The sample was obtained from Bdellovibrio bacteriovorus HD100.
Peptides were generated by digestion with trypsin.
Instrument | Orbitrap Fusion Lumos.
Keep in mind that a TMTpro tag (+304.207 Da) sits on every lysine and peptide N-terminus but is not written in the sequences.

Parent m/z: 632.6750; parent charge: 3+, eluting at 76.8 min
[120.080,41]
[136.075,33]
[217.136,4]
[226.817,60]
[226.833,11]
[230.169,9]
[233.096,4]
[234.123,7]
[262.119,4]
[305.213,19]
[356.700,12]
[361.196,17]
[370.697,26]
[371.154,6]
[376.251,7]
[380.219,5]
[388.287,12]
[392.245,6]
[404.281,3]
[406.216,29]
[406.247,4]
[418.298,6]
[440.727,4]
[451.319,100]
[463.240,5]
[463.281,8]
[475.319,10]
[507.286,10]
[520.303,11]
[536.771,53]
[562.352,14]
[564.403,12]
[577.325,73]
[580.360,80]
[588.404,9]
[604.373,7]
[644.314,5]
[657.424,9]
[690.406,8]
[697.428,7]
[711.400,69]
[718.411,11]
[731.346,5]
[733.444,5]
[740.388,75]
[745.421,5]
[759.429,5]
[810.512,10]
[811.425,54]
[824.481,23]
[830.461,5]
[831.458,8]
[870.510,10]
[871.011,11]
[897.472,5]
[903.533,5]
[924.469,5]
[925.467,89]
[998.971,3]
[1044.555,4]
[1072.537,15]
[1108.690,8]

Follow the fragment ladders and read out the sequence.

Since the precursor at m/z 632.6750 has charge 3+, its neutral mass is 1895.003 Da.

The y series is read from the C-terminus and starts from water plus a proton (19.018):
y1 451.319: +432.301 = K(+304.21)
y2 580.360: +129.041 = E
y3 711.400: +131.040 = M
y4 824.481: +113.081 = L/I
From the last y ion to the intact peptide (MH+): 1071.53 = an unread stretch

b ions: N-terminus first, starting mass one proton (1.007):
b1 392.245: +391.238 = S with the terminal +304.21
b2 463.281: +71.036 = A
b3 520.303: +57.022 = G
b4 577.325: +57.022 = G
b5 740.388: +163.063 = Y
b6 811.425: +71.037 = A
b7 925.467: +114.042 = N
b8 1072.537: +147.070 = F

The peptide SAGGYANFLMEK is the match, with a theoretical mass of 1895.011 Da. The masses do not tell L from I, so that choice is not read from the ladders.

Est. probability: 99%
Identified fragments: {"immonium F": 120.080, "immonium Y": 136.075, "NF-28 internal": 234.123, "NF internal": 262.119, "intact tag": 305.213, "b1": 392.245, "y1": 451.319, "b2": 463.281, "b3": 520.303, "y2-18": 562.352, "b4": 577.325, "y2": 580.360, "y3": 711.400, "b5": 740.388, "b6": 811.425, "y4": 824.481, "a7": 897.472, "b7": 925.467, "b8": 1072.537}